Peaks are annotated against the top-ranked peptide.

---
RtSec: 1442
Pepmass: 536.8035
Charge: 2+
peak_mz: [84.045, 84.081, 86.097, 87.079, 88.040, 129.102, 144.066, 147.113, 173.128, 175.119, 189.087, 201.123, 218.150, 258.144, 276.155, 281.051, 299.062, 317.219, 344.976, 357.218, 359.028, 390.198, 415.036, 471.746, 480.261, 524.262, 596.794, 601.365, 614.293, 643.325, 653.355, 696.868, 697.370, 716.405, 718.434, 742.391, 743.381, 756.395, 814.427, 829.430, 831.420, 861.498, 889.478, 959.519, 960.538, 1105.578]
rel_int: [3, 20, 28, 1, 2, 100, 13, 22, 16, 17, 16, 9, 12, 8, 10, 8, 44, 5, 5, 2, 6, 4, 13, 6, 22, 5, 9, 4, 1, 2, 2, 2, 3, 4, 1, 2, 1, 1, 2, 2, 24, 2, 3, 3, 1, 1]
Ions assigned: y1-18 129.102, L/I immonium 86.097, y8 831.420, y1 147.113, y9^2+ 480.261, K-17 immonium 84.081, y2 218.150, y2-17 201.123, y9-17^2+ 471.746, y3 317.219, y6 601.365, y7 716.405, y9 959.519, D immonium 88.040, b3 357.218, b7 756.395
Assignment: IKDDNGLVAK
Probability correct: 99%
PTMs: none
Theoretical neutral mass: 1071.5924 Da
Precursor mass error: +0.0 ppm
Share of listed intensity explained: 57%
From protein: Twinkle mtDNA helicase (Twnk, Q8CIW5)
Location: 642-651
Measured neutral mass: 1071.592 Da

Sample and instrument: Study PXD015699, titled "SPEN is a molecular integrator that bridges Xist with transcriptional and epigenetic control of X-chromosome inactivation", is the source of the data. Source organism: Mus musculus. The sample: material: nuclear extract; extract: GFP-trap immunoprecipitate. The peptides result from digestion with trypsin. Fragmentation was carried out by HCD, with Q Exactive HF-X as the instrument.